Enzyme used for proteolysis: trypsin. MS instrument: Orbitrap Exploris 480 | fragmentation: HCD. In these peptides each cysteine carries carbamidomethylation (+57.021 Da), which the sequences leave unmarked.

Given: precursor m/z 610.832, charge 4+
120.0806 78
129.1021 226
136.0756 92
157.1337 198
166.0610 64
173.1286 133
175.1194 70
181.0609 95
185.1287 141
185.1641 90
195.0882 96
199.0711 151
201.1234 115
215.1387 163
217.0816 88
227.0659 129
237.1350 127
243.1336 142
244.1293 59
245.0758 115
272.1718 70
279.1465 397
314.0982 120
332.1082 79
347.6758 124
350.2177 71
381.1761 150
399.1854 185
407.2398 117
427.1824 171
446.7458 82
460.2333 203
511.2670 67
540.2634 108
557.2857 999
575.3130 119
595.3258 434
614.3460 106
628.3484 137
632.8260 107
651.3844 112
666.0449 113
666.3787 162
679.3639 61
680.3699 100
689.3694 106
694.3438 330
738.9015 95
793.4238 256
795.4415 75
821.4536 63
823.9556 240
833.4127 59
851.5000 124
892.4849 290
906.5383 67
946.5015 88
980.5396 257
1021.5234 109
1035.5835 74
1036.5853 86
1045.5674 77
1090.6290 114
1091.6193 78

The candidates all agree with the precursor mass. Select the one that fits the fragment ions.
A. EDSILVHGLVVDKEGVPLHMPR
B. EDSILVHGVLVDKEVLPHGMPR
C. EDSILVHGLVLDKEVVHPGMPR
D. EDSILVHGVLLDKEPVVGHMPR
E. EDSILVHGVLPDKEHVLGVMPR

It is C, EDSILVHGLVLDKEVVHPGMPR. Matches (b and y ions) = 13 for A, 14 for B, 22 for C, 17 for D and 12 for E.

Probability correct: 99%
Assignments: 173.13 int(SI-CO) | 175.12 y_1 | 195.09 int(HG) | 201.12 int(SI) | 217.08 a_2 | 227.07 b_2-H2O | 237.14 int(VH) | 244.13 int(DK) | 245.08 b_2 | 272.17 y_2 | 279.15 y_5²⁺ | 314.10 b_3-H2O | 332.11 b_3 | 347.68 y_6²⁺ | 350.22 int(LVH) | 407.24 int(LVHG) | 427.18 b_4-H2O | 446.75 y_8²⁺ | 460.23 y_4 | 511.27 y_9²⁺ | 540.26 b_5-H2O | 557.29 y_5 | 575.31 y_10²⁺ | 595.33 y_16³⁺ | 628.35 y_17³⁺ | 632.83 y_11²⁺ | 666.04 y_18³⁺ | 666.38 y_18³⁺+i | 680.37 y_12-H2O²⁺ | 689.37 y_12²⁺ | 694.34 y_6 | 738.90 y_13²⁺ | 795.44 y_14²⁺ | 823.96 y_15²⁺ | 833.41 b_8-H2O | 892.48 y_8 | 946.50 b_9-H2O | 1021.52 y_9 | 1045.57 b_10-H2O